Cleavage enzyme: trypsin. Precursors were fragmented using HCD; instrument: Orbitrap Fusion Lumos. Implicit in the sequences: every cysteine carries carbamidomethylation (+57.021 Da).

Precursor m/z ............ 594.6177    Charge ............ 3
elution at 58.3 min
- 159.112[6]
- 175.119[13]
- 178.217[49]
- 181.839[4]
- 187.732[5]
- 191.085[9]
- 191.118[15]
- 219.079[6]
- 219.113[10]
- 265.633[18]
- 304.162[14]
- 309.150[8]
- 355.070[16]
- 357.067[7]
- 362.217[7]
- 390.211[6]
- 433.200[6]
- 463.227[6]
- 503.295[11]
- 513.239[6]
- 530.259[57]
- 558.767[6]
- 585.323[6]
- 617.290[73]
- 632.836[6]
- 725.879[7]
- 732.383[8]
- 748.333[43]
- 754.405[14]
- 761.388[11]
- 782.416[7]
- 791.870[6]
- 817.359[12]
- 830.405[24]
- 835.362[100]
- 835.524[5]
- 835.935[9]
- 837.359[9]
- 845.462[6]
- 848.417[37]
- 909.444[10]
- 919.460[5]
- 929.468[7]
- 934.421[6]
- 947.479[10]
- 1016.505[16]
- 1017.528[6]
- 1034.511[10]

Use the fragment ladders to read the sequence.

Taking the precursor at m/z 594.6177 with its charge of 3+, we get a neutral mass of 1780.831 Da.

y ladder as read from the C-terminus, with water plus a proton (19.018) as the base:
y1 175.119: +156.101 = R
y2 304.162: +129.043 = E
y3 433.200: +129.038 = E
y4 530.259: +97.059 = P
y5 617.290: +87.031 = S
y6 748.333: +131.043 = M
y7 835.362: +87.029 = S
y8 934.421: +99.059 = V
Interval from the last y ion to the full peptide (MH+): 847.42 = a gap, left open

b series, N-terminal residue first, counted from a proton (1.007):
b? 390.211: +389.204 = a gap, left open
b? 503.295: +113.084 = L/I
b? 761.388: +258.093 = possibly E + E
b? 848.417: +87.029 = S
b? 947.479: +99.062 = V
b? 1034.511: +87.032 = S

Combined: [gap 389.204]L[gap 258.093]SVSMSPEER. These steps give only the mass of each gap. Leu and Ile weigh the same, so both are written L.

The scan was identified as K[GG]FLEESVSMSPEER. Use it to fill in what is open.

K[GG]F weighs 389.206, for the gap of 389.204.
EE weighs 258.085, for the gap of 258.093.
Peptide mass: 1780.830 Da (calculated).

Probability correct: 99%
Peaks accounted for: 175.119 y1, 191.085 int. SM-CO, 219.079 int. SM, 265.633 y4^2+, 304.162 y2, 309.150 y5^2+, 362.217 a2, 390.211 b2, 433.200 y3, 503.295 b3, 513.239 y4-NH3, 530.259 y4, 617.290 y5, 748.333 y6, 761.388 b5, 817.359 y7-H2O, 830.405 b6-H2O, 835.362 y7, 848.417 b6, 929.468 b7-H2O, 934.421 y8, 947.479 b7, 1016.505 b8-H2O, 1034.511 b8